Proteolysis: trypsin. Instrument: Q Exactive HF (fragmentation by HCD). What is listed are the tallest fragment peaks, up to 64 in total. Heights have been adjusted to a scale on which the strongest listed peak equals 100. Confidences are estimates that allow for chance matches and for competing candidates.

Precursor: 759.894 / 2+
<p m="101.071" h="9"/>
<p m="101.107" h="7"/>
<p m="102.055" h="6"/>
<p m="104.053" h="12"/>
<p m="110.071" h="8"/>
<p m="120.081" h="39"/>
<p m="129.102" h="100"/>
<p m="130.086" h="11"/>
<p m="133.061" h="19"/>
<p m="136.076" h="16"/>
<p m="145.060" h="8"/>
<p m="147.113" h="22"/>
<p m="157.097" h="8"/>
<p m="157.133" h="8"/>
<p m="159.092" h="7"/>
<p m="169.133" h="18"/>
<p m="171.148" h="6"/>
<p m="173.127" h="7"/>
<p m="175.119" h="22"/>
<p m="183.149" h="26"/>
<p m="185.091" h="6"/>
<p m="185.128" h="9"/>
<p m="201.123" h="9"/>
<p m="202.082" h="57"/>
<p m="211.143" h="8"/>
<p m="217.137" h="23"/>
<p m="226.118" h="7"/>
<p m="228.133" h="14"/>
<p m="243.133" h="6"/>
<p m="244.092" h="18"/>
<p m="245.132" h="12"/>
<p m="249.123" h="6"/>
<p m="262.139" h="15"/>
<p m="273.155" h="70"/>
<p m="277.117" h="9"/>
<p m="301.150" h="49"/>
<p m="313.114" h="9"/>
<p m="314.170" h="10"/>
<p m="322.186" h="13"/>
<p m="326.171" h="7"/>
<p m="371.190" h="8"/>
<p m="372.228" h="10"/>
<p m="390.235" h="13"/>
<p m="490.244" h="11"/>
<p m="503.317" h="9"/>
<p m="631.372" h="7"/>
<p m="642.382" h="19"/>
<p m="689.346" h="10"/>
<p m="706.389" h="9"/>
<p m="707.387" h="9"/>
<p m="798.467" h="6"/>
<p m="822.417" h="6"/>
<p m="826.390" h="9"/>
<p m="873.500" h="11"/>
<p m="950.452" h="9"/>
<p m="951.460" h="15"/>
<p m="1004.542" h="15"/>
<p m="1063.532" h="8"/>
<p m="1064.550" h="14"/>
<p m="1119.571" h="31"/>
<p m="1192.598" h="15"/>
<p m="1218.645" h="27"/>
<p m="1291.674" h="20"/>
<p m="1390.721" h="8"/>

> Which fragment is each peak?
- y_1+, 147.113
- y_2+, 262.139
- y_3+, 390.235
- y_4+, 503.317
- y_5+, 631.372
- y_7+, 873.500
- y_8+, 1004.542
- y_9+, 1119.571
- y_10+, 1218.645
- b_2+, 145.060
- b_3+, 202.082
- b_4+, 301.150
- y_1-H2O+, 129.102
- y_1-NH3+, 130.086
- a_4+, 273.155
- internal-VVD, 314.170
- internal-LEQ, 371.190
- immonium Q, 101.071
- immonium K, 101.107
- immonium E, 102.055
- immonium M, 104.053

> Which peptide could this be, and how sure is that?
#1 SGGVVDMLEQLKDK (confident)

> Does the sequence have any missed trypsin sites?
1 altogether: after K12.

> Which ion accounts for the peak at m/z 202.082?
It is b_3+ at m/z 202.082: the first 3 residues (SGG), charge 1+.